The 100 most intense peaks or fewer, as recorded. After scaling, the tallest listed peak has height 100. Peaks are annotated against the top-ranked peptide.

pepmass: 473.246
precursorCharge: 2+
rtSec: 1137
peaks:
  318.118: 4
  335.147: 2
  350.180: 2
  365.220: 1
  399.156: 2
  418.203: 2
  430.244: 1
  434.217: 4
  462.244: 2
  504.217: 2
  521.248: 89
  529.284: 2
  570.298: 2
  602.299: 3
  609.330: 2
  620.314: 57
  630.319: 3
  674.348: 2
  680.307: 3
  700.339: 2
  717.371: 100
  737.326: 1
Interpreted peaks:
335.147,y2
434.217,y3
521.248,y4
620.314,y5
717.371,y6
318.118,y2-17
504.217,y4-17
602.299,y5-18
700.339,y6-17
350.180,y6-18(2+)
Matches: {"DLPVSVC(cam)R": "very high"}
Mods: carbamidomethylation on C7; Formula: C39H68N12O13S; Monoisotopic mass: 944.4750 Da; Bonds covered: 5 of 7; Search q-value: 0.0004; Neutral mass: 944.477 Da; Stretches of unproven order: D1-L2, C7-R8

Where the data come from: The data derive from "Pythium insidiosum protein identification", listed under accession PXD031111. Taxonomy: Pythium sp. PV So7. Experimental condition: strain: Pi-S; material: cell-free culture filtrate; medium: Sabouraud dextrose broth; time: 7 days; treatment: 37 °C (body temperature). The digesting enzyme was trypsin. Acquired on Bruker Daltonics micrOTOF series.